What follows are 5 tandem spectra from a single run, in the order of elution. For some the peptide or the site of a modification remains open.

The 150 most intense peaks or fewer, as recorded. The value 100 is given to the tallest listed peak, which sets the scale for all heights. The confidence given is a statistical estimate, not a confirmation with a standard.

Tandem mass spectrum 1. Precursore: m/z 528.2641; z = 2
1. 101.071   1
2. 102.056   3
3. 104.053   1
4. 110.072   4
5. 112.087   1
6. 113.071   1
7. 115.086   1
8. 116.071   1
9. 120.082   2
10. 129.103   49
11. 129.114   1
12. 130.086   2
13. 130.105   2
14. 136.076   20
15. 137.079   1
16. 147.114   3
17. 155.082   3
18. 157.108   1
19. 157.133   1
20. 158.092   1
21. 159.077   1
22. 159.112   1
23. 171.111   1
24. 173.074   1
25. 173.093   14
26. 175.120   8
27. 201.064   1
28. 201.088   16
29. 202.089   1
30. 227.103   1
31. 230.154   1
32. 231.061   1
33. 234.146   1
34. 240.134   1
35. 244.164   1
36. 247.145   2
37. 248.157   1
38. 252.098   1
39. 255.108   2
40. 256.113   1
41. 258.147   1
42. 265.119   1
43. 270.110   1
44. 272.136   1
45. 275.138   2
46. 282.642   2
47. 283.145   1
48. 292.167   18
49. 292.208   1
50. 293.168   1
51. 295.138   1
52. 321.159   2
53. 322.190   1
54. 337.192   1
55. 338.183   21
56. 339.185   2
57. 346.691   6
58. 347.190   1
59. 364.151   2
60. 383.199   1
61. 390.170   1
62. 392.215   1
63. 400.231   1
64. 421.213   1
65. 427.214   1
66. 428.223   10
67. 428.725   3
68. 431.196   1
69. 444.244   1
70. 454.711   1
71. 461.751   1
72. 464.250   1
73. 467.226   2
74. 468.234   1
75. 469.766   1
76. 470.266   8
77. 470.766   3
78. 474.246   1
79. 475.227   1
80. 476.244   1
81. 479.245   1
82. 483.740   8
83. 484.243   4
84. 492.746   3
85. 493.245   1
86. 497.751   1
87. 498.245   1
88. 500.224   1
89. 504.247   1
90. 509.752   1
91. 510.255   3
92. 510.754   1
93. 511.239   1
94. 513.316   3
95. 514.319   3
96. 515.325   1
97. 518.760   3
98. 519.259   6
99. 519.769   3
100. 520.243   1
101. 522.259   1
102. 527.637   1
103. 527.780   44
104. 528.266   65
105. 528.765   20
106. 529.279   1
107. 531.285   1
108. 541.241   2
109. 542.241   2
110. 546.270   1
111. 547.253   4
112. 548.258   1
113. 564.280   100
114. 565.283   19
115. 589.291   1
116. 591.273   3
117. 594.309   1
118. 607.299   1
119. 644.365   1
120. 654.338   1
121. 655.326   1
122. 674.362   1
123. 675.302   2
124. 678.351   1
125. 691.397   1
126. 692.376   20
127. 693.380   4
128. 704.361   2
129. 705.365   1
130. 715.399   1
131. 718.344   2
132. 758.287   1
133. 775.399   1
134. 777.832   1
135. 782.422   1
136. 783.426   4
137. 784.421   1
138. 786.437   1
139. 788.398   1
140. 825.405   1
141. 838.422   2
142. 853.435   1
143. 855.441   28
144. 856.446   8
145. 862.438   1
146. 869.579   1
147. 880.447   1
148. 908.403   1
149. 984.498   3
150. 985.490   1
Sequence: AEYKPEYR
Confidence: 99%
From protein: TRAP transporter solute receptor DctP (dctP, Q72E72)
Position in protein: 22-29
Interpreted peaks: {"102.056": "imm E", "112.087": "imm R-NH3", "129.114": "imm R", "136.076": "imm Y", "137.079": "imm Y isotope", "157.108": "y1-H2O", "158.092": "y1-NH3", "173.093": "a2", "175.120": "y1", "201.088": "b2", "202.089": "b2 isotope", "227.103": "internal-PE", "282.642": "y4 2+", "283.145": "y4 2+ isotope", "292.167": "internal-YK", "293.168": "internal-YK isotope", "321.159": "y2-NH3", "338.183": "y2", "339.185": "y2 isotope", "346.691": "y5 2+", "347.190": "y5 2+ isotope", "364.151": "b3", "390.170": "internal-PEY", "421.213": "internal-EYK", "428.223": "y6 2+", "428.725": "y6 2+ isotope", "467.226": "y3", "468.234": "y3 isotope", "483.740": "y7-H2O 2+", "484.243": "y7-H2O 2+ isotope", "492.746": "y7 2+", "493.245": "y7 2+ isotope", "519.259": "prec-H2O 2+", "528.266": "prec 2+", "528.765": "prec 2+ isotope", "546.270": "y4-H2O", "547.253": "y4-NH3", "548.258": "y4-NH3 isotope", "564.280": "y4", "565.283": "y4 isotope", "674.362": "y5-H2O", "692.376": "y5", "693.380": "y5 isotope", "718.344": "b6", "855.441": "y6", "856.446": "y6 isotope"}

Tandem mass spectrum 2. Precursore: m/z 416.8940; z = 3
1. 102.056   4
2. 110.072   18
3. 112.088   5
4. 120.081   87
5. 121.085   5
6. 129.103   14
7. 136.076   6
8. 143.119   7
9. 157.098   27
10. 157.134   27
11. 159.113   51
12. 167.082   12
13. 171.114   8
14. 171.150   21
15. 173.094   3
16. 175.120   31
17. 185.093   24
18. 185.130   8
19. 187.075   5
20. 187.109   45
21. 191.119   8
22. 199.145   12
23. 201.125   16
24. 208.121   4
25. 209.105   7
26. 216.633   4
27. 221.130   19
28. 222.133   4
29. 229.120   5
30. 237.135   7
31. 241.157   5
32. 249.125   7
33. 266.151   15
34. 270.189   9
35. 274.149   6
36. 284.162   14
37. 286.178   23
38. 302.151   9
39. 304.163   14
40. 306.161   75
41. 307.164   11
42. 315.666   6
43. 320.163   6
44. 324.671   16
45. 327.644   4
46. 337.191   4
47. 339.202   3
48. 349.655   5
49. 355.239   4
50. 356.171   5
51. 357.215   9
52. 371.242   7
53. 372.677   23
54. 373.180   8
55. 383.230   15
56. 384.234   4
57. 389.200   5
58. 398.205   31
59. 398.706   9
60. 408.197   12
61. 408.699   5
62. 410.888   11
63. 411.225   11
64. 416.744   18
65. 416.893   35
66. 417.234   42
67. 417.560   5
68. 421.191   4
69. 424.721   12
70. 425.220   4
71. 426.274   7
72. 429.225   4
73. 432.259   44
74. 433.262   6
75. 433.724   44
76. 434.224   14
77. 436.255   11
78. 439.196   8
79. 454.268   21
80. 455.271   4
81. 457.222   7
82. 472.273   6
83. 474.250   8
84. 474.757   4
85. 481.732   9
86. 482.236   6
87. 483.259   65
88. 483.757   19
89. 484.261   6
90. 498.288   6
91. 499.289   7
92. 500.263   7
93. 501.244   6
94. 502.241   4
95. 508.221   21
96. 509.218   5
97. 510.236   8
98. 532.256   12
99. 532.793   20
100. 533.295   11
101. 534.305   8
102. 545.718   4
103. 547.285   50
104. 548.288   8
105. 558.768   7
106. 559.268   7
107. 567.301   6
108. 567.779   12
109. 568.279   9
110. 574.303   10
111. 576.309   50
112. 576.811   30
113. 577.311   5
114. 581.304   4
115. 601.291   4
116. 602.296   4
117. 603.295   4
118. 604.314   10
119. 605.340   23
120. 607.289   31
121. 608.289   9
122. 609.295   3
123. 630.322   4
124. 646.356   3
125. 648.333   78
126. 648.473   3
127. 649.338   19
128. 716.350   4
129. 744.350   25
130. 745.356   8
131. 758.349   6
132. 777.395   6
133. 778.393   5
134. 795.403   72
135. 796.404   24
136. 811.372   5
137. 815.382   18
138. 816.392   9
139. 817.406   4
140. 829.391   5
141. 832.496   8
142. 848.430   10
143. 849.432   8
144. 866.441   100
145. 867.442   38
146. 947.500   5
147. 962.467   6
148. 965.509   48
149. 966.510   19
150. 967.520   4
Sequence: PSVVAFTDKER
Confidence: 99%
From protein: Chaperone protein DnaK (dnaK, Q72DW8)
Position in protein: 37-47
Interpreted peaks: {"102.056": "imm E", "112.088": "imm R-NH3", "120.081": "imm F", "121.085": "imm F isotope", "143.119": "internal-VA-CO", "157.098": "a2", "159.113": "internal-SV-CO", "167.082": "b2-H2O", "171.114": "internal-VA", "171.150": "internal-VV-CO", "175.120": "y1", "185.093": "b2", "187.109": "internal-SV", "199.145": "internal-VV", "208.121": "y3-NH3 2+", "216.633": "y3 2+", "221.130": "internal-FT-CO", "222.133": "internal-FT-CO isotope", "249.125": "internal-FT", "266.151": "b3-H2O", "274.149": "y4 2+", "284.162": "b3", "286.178": "internal-SVV", "302.151": "internal-AFT-H2O", "304.163": "y2", "315.666": "y5-H2O 2+", "320.163": "internal-AFT", "324.671": "y5 2+", "357.215": "internal-SVVA", "383.230": "b4", "384.234": "b4 isotope", "389.200": "y6-H2O 2+", "398.205": "y6 2+", "398.706": "y6 2+ isotope", "410.888": "prec-H2O 3+", "411.225": "prec-H2O 3+ isotope", "416.893": "prec 3+", "424.721": "y7-H2O 2+", "425.220": "y7-H2O 2+ isotope", "426.274": "a5", "432.259": "y3", "433.262": "y3 isotope", "433.724": "y7 2+", "434.224": "y7 2+ isotope", "436.255": "b5-H2O", "454.268": "b5", "455.271": "b5 isotope", "474.250": "y8-H2O 2+", "483.259": "y8 2+", "483.757": "y8 2+ isotope", "484.261": "y8 2+ 2nd isotope", "532.793": "y9 2+", "533.295": "y9 2+ isotope", "547.285": "y4", "548.288": "y4 isotope", "567.301": "y10-H2O 2+", "576.309": "y10 2+", "576.811": "y10 2+ isotope", "577.311": "y10 2+ 2nd isotope", "630.322": "y5-H2O", "648.333": "y5", "649.338": "y5 isotope", "777.395": "y6-H2O", "778.393": "y6-H2O isotope", "795.403": "y6", "796.404": "y6 isotope", "817.406": "b8", "848.430": "y7-H2O", "849.432": "y7-H2O isotope", "866.441": "y7", "867.442": "y7 isotope", "947.500": "y8-H2O", "965.509": "y8", "966.510": "y8 isotope", "967.520": "y8 2nd isotope"}

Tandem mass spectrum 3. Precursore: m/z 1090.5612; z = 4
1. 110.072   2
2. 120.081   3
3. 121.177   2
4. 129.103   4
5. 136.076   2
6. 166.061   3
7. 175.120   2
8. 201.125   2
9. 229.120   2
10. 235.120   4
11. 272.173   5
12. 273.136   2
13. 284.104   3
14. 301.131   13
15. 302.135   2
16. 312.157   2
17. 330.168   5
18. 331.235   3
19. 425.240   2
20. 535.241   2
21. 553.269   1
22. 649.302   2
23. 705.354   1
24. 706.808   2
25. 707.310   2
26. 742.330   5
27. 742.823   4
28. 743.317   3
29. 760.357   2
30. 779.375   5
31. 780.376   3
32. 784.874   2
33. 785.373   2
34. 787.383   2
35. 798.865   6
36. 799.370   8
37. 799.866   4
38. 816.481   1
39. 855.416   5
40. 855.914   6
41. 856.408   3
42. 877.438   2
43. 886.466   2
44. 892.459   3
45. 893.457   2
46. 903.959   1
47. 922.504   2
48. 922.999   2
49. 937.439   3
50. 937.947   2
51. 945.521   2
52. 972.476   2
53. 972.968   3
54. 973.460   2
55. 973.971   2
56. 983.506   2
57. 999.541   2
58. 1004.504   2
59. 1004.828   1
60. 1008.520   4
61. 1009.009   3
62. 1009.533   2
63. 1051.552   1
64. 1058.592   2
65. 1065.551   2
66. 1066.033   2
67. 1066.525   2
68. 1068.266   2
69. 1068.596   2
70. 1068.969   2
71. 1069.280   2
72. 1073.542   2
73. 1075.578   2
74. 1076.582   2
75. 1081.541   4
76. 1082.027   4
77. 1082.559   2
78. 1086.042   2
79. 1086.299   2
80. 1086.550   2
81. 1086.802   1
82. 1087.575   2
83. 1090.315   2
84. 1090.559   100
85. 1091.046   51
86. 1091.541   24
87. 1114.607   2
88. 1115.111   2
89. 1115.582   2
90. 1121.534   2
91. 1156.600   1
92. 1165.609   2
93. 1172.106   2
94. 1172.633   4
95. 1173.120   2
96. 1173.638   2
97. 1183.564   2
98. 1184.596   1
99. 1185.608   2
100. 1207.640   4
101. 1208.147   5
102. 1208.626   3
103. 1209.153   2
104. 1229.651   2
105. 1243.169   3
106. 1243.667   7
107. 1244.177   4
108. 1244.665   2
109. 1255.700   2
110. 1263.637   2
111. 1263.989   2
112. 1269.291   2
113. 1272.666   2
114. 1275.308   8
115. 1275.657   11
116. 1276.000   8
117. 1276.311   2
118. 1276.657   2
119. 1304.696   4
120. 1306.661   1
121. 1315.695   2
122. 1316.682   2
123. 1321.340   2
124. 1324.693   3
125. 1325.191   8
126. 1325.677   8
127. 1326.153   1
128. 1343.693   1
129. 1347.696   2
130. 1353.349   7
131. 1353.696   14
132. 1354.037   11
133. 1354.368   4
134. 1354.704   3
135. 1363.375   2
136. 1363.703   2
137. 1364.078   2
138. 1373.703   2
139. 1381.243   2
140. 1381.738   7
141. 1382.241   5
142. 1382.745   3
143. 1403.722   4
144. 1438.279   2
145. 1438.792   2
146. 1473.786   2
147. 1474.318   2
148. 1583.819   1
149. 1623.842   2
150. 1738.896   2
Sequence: YHPHPEGGGIDHDAILYAADVLGDRLAGVLLNDLPESYQR isolated at M+2
Confidence: 90%
From protein: DRTGG domain-containing protein (DVU_3031, Q726S5)
Position in protein: 144-183
Interpreted peaks: {"110.072": "imm H", "136.076": "imm Y", "175.120": "y1", "273.136": "a2", "301.131": "b2", "302.135": "b2 isotope", "535.241": "b4", "553.269": "y4", "649.302": "b12 2+", "706.808": "b13 2+", "707.310": "b13 2+ isotope", "742.330": "b14 2+", "779.375": "y6", "780.376": "y6 isotope", "798.865": "b15 2+", "799.370": "b15 2+ isotope", "799.866": "b15 2+ 2nd isotope", "855.416": "b16 2+", "855.914": "b16 2+ isotope", "856.408": "b16 2+ 2nd isotope", "892.459": "y7", "893.457": "y7 isotope", "922.504": "y16 2+", "922.999": "y16 2+ isotope", "972.476": "b18 2+", "999.541": "y18-H2O 2+", "1008.520": "y18 2+", "1114.607": "y20 2+", "1115.111": "y20 2+ isotope", "1121.534": "y9", "1172.106": "y21 2+", "1207.640": "y22 2+", "1208.147": "y22 2+ isotope", "1243.169": "y23 2+", "1243.667": "y23 2+ isotope", "1244.177": "y23 2+ 2nd isotope", "1315.695": "y24-H2O 2+", "1324.693": "y24 2+", "1325.191": "y24 2+ isotope", "1347.696": "y11", "1381.243": "y25 2+", "1381.738": "y25 2+ isotope", "1382.241": "y25 2+ 2nd isotope", "1382.745": "y25 2+ 3rd isotope"}

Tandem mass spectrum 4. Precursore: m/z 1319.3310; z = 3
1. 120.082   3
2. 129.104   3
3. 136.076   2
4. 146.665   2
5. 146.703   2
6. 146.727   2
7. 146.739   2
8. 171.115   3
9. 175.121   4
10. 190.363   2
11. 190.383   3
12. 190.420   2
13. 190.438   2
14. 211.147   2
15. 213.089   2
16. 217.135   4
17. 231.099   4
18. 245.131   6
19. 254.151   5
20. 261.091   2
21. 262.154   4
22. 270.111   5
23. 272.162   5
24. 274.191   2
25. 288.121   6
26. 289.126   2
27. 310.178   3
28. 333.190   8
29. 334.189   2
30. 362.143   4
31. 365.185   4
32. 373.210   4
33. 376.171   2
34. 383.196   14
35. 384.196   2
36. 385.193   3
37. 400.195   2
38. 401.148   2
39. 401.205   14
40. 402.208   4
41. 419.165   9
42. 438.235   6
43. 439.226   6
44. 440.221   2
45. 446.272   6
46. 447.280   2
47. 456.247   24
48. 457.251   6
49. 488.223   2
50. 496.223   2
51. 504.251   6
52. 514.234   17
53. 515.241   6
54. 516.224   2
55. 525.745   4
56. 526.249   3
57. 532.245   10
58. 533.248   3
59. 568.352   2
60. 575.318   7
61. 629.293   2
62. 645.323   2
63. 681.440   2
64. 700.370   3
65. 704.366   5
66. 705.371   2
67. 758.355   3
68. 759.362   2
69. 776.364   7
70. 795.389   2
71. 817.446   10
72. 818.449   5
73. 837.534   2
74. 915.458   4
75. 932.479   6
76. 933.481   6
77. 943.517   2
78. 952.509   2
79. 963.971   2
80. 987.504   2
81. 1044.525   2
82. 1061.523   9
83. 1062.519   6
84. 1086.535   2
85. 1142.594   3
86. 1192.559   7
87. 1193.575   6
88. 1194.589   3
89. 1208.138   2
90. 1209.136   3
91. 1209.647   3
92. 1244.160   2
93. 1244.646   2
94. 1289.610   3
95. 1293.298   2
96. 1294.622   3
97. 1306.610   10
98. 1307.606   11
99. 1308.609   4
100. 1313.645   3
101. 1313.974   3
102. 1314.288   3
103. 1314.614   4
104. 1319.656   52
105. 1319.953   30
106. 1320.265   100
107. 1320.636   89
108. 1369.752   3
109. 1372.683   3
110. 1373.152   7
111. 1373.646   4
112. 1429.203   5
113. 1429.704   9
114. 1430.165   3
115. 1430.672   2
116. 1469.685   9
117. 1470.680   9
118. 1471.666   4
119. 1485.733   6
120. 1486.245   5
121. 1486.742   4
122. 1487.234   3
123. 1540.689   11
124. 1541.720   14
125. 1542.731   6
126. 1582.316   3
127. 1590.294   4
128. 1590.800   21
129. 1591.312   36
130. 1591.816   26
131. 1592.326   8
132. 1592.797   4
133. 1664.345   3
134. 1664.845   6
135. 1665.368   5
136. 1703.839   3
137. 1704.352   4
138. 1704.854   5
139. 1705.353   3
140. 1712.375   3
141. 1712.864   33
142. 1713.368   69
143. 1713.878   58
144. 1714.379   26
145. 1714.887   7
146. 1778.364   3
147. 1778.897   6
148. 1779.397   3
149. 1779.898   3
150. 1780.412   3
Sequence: unassigned

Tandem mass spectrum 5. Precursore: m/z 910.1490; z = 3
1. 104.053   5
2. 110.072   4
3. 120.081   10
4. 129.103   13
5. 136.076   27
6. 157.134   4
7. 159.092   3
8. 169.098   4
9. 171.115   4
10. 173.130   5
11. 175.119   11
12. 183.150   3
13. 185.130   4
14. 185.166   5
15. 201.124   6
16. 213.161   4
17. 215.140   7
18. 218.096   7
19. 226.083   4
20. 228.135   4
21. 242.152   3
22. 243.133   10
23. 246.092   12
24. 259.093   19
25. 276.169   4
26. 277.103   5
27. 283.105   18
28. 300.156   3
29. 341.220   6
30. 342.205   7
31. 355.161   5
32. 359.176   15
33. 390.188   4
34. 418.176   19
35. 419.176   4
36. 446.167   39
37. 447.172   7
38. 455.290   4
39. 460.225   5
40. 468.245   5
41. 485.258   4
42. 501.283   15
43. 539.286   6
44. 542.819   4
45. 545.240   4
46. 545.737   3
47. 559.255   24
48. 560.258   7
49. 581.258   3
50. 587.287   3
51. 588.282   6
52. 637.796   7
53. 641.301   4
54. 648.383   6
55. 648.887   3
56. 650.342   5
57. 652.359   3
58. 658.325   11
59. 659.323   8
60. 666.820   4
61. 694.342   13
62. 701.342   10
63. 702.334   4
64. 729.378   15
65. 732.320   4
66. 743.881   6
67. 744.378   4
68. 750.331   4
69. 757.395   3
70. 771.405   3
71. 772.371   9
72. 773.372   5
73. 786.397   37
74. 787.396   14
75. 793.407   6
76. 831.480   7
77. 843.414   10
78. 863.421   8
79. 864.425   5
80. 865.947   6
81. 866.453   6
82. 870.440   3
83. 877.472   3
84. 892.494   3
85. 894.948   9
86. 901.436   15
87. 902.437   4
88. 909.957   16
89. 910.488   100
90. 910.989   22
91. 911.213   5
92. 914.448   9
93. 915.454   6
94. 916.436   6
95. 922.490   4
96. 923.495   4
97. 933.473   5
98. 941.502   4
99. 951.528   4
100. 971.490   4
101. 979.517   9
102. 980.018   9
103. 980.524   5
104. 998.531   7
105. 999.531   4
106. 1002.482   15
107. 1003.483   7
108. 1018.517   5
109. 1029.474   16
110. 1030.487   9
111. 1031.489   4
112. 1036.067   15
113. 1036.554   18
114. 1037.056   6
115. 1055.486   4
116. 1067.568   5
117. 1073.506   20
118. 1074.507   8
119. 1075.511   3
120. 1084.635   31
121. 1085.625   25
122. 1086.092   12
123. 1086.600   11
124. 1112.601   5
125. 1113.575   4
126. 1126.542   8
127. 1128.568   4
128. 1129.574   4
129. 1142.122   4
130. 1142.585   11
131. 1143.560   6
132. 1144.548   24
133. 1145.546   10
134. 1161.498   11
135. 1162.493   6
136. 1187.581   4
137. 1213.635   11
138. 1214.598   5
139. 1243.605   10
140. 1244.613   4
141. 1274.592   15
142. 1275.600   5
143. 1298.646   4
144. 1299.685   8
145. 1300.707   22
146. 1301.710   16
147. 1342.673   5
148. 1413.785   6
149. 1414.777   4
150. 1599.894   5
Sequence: AN(-nh3)GGYLVLNLMDAISEPGVWQTLKR
Confidence: 70%
Interpreted peaks: {"104.053": "imm M", "136.076": "imm Y", "159.092": "imm W", "175.119": "y1", "226.083": "b3", "283.105": "b4", "300.156": "internal-DAI", "341.220": "internal-LNL", "359.176": "internal-NLM", "418.176": "a5", "419.176": "a5 isotope", "446.167": "b5", "447.172": "b5 isotope", "542.819": "y9 2+", "559.255": "b6", "560.258": "b6 isotope", "641.301": "b7-NH3", "658.325": "b7", "659.323": "b7 isotope", "771.405": "b8", "831.480": "y6", "865.947": "y15 2+", "866.453": "y15 2+ isotope", "922.490": "y16 2+", "979.517": "y17 2+", "980.018": "y17 2+ isotope", "980.524": "y17 2+ 2nd isotope", "998.531": "b10", "999.531": "b10 isotope", "1036.067": "y18 2+", "1084.635": "y9", "1129.574": "b11", "1142.122": "y20 2+", "1300.707": "y11", "1301.710": "y11 isotope", "1413.785": "y12", "1414.777": "y12 isotope"}

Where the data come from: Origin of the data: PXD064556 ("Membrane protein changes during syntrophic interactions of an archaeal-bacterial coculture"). Species in the dataset: Nitratidesulfovibrio vulgaris str. Hildenborough and Methanococcus maripaludis S2. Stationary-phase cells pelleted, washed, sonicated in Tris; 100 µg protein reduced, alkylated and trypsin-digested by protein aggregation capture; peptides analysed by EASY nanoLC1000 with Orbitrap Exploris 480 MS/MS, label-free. The proteins had been digested by trypsin. Instrument: Orbitrap Exploris 480; fragmentation: HCD.